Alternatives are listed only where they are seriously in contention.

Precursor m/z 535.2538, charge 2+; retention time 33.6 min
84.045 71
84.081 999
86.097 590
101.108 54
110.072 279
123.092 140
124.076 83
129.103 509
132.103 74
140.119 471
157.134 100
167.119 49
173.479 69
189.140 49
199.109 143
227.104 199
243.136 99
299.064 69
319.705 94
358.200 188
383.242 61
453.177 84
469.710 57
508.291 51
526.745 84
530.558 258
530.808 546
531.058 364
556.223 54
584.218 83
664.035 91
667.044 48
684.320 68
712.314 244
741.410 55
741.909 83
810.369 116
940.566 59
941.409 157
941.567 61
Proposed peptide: KMDAEHPEL
Chance of being right: 99%
Formula: C45H72N12O16S; Monoisotopic mass: 1068.4910 Da; Precursor error: +1.9 ppm; Share of listed intensity explained: 46%; Protein: Secernin-1 (SCRN1, Q12765); Position in protein: 196-204; Organism: Homo sapiens; Order taken from the database: D3-H6, P7-E8
Annotated peaks: 84.045 (Imm-E-18), 84.081 (Imm-K-17), 86.097 (Imm-L/I), 101.108 (a1), 110.072 (Imm-H), 132.103 (y1), 243.136 (y2-18), 358.200 (y3), 453.177 (int. DAEH), 469.710 (b8^2), 526.745 (prec-17^2), 684.320 (a6), 712.314 (b6), 810.369 (y7), 941.409 (y8)

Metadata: The biological source of the sample is Homo sapiens. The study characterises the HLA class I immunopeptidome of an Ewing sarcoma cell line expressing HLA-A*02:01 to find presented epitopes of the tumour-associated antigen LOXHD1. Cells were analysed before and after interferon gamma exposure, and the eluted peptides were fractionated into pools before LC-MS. Conditions of this sample: run type: fraction series; strain: SK-N-MC expressing HLA-A*02:01; material: cells; health: Ewing sarcoma; treatment: interferon gamma; dose: 100 IU/mL; time: 24 h; extract: HLA class I peptides (bb7.2 immunoprecipitation); fraction: 4. Keep in mind that nobody digested this sample with a protease before measuring it. Instrument = Orbitrap Fusion; fragmentation = HCD.